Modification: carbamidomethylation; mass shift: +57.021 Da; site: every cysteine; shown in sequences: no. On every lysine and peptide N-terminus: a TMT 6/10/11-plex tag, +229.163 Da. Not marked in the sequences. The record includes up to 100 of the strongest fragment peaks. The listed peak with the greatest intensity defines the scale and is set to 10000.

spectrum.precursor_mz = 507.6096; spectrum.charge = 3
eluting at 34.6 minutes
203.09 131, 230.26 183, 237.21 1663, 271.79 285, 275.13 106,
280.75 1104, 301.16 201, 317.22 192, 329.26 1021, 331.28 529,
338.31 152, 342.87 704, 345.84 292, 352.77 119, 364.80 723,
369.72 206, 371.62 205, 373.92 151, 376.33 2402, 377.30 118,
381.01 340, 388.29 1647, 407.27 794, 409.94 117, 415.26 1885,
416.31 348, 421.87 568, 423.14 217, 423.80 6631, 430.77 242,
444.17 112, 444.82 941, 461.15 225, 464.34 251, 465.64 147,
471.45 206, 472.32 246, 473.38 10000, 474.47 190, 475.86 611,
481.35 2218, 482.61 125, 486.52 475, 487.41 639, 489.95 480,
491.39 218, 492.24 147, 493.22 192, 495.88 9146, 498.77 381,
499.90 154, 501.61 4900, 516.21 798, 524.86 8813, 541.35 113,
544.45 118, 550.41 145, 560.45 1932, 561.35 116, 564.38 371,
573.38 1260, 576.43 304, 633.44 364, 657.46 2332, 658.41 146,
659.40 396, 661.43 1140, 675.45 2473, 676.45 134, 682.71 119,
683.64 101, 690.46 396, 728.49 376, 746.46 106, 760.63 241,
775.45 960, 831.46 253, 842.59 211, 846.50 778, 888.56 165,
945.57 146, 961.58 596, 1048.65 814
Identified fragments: y1 = 376.33; y2 = 473.38; y2^2 = 237.21; y3 = 560.45; y3^2 = 280.75; y4 = 675.45; y5 = 746.46; y6^2 = 430.77; b4 = 661.43; b5 = 775.45; b6 = 846.50; b6^2 = 423.80; b7 = 961.58; b7^2 = 481.35; b8 = 1048.65; b8^2 = 524.86; b9^2 = 573.38; y4-H2O = 657.46; y5-H2O = 728.49; b7-H2O^2 = 472.32; b9-H2O^2 = 564.38; a4 = 633.44; b2 or b5^2 = 388.29; prec-H2O^3 = 501.61; y1 13C = 377.30; y2 13C = 474.47; y3 13C = 561.35; y4-H2O 13C = 658.41; y4 13C = 676.45
Suggested sequence: SALCNADSPK (99%)
PTMs: only the fixed ones
Molecular formula: C58[13C]8H111N15[15N]2O21S
Intensity explained: 66%
Protein: Sister chromatid cohesion protein PDS5 homolog A (PDS5A, Q29RF7)
Position in protein: 1090-1099
Observed mass: 1519.807 Da
Stretches of unproven order: S1-C4

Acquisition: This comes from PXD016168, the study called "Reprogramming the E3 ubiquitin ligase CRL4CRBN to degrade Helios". The sample derives from Homo sapiens. Recorded for this sample: run type: fraction series; strain: Jurkat; material: cells; health: T-cell acute lymphoblastic leukemia cell line; time: 4 hours; tmt channels: vehicle (DMSO) x3, ALV1 1 µM, ALV2 1 µM; fraction: 18. The proteins underwent trypsin digestion. Fragmentation by CID; spectra measured on Orbitrap Fusion Lumos. The fragment scans are low resolution (about ±0.5 m/z).